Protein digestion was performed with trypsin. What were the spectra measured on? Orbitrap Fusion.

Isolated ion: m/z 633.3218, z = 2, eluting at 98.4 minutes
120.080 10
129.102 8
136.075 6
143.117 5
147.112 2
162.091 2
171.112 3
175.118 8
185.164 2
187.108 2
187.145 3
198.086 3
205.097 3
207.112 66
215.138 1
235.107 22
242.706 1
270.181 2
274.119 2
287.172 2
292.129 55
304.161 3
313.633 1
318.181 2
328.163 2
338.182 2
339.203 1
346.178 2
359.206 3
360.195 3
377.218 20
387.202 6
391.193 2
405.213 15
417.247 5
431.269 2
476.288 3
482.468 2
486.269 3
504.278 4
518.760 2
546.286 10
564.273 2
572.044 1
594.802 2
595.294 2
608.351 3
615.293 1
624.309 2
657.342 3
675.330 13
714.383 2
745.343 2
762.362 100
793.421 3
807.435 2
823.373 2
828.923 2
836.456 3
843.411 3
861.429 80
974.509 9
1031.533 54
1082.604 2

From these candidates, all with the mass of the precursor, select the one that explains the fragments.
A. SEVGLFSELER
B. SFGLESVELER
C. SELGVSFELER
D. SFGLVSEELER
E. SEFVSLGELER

D; SFGLVSEELER.

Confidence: near certain, 99%
Peaks accounted for:
y1 175.118
y2 304.161
y3 417.247
y4 546.286
y5 675.330
y6 762.362
y7 861.429
y8 974.509
y9 1031.533
b2 235.107
b3 292.129
b4 405.213
b5 504.278
y7-H2O 843.411
b3-H2O 274.119
b4-H2O 387.202
b5-H2O 486.269
a2 207.112
a4 377.218
a5 476.288
internal GL-CO 143.117
internal GL 171.112
internal VS 187.108
internal FG 205.097
internal GLV 270.181
internal FGL 318.181
imm F 120.080